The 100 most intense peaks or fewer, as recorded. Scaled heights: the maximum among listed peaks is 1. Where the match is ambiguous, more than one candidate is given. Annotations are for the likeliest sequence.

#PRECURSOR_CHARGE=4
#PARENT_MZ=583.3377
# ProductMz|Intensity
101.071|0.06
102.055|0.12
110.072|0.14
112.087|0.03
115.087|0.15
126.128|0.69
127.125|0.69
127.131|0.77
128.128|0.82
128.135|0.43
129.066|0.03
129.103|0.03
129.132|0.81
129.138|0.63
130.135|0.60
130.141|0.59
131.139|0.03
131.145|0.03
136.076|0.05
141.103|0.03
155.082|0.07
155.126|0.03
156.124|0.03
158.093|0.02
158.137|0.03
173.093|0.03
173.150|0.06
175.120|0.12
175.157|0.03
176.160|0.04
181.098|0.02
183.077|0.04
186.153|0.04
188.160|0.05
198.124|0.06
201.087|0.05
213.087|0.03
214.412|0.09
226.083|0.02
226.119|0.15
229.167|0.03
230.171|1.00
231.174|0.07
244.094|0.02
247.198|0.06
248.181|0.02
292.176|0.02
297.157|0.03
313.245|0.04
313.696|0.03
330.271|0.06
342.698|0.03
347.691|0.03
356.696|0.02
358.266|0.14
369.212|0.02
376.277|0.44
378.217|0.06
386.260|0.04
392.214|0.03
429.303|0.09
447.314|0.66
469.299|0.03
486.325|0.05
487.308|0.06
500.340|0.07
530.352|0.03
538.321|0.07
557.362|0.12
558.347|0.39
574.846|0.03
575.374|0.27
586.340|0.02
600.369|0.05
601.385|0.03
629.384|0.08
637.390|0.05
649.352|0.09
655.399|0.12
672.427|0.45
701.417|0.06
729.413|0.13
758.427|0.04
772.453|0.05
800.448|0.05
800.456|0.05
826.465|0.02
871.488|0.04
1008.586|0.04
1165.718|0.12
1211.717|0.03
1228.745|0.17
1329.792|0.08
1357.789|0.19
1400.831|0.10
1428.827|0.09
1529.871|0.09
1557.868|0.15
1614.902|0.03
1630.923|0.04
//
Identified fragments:
y1 +K[TMT6plex]: 376.277
y2 +A: 447.314
y3 +Q: 575.374
y4 +P: 672.427
b1 +[TMT6plex]-K: 358.266
b2 +Q: 486.325
b3 +N: 600.369
b4 +E: 729.413
b5 +A: 800.448
b6 +A: 871.488
b7 +K[TMT6plex]: 1228.745
b8 +E: 1357.789
b9 +A: 1428.827
b10 +E: 1557.868
y2-H2O: 429.303
y3-H2O: 557.362
y3-NH3: 558.347
y4-NH3: 655.399
b2-NH3: 469.299
b3-NH3++: 292.176
b4-NH3++: 356.696
b5-NH3++: 392.214
b7-NH3: 1211.717
a1: 330.271
a4: 701.417
a5: 772.453
a8: 1329.792
a9: 1400.831
a10: 1529.871
internal EA-CO: 173.093
internal EA-H2O: 183.077
internal PQ-CO: 198.124
internal EA: 201.087
internal NE-H2O: 226.083
internal PQ: 226.119
internal NE: 244.094
internal PQA: 297.157
internal K[TMT6plex]E: 487.308
internal AAK[TMT6plex]: 500.340
internal EAAK[TMT6plex]: 629.384
Imm-Q: 101.071
Imm-E: 102.055
whole tag: 230.171
reporter ion: 126.128
reporter ion: 127.125
reporter ion: 127.131
reporter ion: 128.128
reporter ion: 128.135
reporter ion: 129.132
reporter ion: 129.138
reporter ion: 130.135
reporter ion: 130.141
reporter ion: 131.139
reporter ion: 131.145
whole tag iso1: 231.174
Interpretation: [TMT6plex]-KQNEAAK[TMT6plex]EAETPQAK[TMT6plex] - likely, 80%; K[TMT6plex]QNEAAK[TMT6plex]EAETPQAK[TMT6plex] - long shot, 15%
Taxon: Homo sapiens

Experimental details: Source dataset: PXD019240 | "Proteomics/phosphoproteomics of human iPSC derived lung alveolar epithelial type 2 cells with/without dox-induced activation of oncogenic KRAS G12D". Derived from Homo sapiens. The sample: strain: iPSC line with NKX2-1 GFP and SFTPC tdTomato reporters; material: iPSC-derived alveolar epithelial type 2 cells; genotype: doxycycline-inducible KRAS G12D in AAVS1; extract: whole proteome; tmt mix: doxycycline vs vehicle. Proteins were cut into peptides with trypsin. Which instrument? Q Exactive HF-X. Fragments with a clear isotope pattern were recalculated as singly charged ions.